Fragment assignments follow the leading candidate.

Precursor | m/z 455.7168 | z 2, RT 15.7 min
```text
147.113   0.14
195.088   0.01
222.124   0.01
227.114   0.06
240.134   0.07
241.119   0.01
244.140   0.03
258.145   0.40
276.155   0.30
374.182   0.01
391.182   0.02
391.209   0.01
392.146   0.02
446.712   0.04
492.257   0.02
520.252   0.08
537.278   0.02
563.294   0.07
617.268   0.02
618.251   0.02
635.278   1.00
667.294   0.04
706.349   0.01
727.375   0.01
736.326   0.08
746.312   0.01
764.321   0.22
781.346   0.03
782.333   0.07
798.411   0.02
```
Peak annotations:
mz,ion
147.11,y1 +K
276.16,y2 +E
391.18,y3 +D
667.29,y5 +FE
244.14,b2 +SR
391.21,b3 +F
520.25,b4 +E
635.28,b5 +D
764.32,b6 +E
258.15,y2-H2O
227.11,b2-NH3
374.18,b3-NH3
617.27,b5-H2O
618.25,b5-NH3
746.31,b6-H2O
492.26,a4
736.33,a6
446.71,parent-H2O 2+
392.15,internal FED
Proposed sequence: SRFEDEK (99%)
Modified residues: none | Molecular formula: C38H59N11O15 | Mass error: -0.2 ppm | Intensity explained: 88% | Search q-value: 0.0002 | Protein match: Nuclear mitotic apparatus protein 1 (Numa1, E9Q7G0) | Position in protein: 453-459 | Organism: Mus musculus | Order not fixed by the main ion series: S1-R2

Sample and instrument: Organism of origin: Mus musculus. Sample conditions: strain: TSGFP trophoblast stem cell line; material: trophoblast stem cells; genotype: Tbl1x-3xFlag overexpression; treatment: PD0325901; dose: 3 µM; extract: anti-FLAG co-immunoprecipitation of nuclear extract, on-bead digest; method: Orbitrap Fusion Lumos. The sample was digested using trypsin. MS2 fragmentation method: HCD.